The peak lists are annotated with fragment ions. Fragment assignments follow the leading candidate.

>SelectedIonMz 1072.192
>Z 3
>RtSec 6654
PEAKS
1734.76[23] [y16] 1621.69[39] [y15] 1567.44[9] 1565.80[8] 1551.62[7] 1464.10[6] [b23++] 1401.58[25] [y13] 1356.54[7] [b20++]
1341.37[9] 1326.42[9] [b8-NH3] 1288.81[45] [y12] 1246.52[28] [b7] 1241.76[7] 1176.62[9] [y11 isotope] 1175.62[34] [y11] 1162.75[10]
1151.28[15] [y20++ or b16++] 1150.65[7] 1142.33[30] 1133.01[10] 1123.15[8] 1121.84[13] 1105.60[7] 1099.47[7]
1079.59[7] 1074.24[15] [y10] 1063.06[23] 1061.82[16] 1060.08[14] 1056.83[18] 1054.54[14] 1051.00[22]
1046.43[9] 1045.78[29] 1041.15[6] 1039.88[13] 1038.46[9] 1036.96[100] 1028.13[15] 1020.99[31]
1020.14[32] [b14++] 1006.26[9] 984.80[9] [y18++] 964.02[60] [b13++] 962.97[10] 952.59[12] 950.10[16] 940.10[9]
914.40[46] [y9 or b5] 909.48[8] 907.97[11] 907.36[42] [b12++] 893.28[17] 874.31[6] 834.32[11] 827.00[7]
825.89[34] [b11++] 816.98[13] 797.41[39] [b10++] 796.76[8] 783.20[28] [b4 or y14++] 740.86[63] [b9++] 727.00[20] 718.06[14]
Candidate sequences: {"[TMT6plex]-NYEFMW[Dioxidation]NPHLGYILTC[Carbamidomethyl]PSNLGTGLR": 0.75, "[TMT6plex]-NYEFM[Dioxidation]WNPHLGYILTC[Carbamidomethyl]PSNLGTGLR": 0.15}
Positional isomers that this scan does not fully resolve.
Species: Mus musculus | Measured neutral mass: 3213.554 Da

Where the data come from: The biological material was derived from Mus musculus. Proteins were digested with trypsin. Precursors were fragmented using CID. MS2 resolution: low (0.5 m/z tolerance).